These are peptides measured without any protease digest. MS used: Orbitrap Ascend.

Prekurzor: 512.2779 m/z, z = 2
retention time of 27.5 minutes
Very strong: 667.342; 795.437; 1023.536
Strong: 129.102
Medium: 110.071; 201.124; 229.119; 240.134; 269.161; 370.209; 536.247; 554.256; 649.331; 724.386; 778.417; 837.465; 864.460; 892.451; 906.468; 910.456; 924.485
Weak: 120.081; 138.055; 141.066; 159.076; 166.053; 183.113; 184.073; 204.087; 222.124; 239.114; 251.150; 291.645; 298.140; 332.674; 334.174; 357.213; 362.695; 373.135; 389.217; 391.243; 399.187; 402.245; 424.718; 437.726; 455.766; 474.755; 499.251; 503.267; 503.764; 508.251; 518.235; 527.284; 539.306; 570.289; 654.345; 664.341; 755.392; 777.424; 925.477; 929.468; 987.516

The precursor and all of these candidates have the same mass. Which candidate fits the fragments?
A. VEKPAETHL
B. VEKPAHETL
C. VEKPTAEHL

A, that is, VEKPAETHL. Matched b and y ions stand at 13 for A, 9 for B and 10 for C.

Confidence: 99%
Labelled peaks:
* 110.07 = imm. H
* 201.12 = a2
* 229.12 = b2
* 239.11 = TH internal
* 251.15 = y2-H2O
* 269.16 = y2
* 298.14 = PAE internal
* 334.17 = y6^2
* 357.21 = b3
* 370.21 = y3
* 389.22 = y7-H2O^2
* 399.19 = PAET internal
* 437.73 = b8-H2O^2
* 499.25 = y4
* 503.27 = precursor-H2O^2
* 503.76 = precursor-NH3^2
* 536.25 = PAETH internal
* 570.29 = y5
* 649.33 = y6-H2O
* 654.35 = b6
* 667.34 = y6
* 755.39 = b7
* 777.42 = y7-H2O
* 778.42 = y7-NH3
* 795.44 = y7
* 864.46 = a8
* 892.45 = b8
* 906.47 = y8-H2O
* 924.49 = y8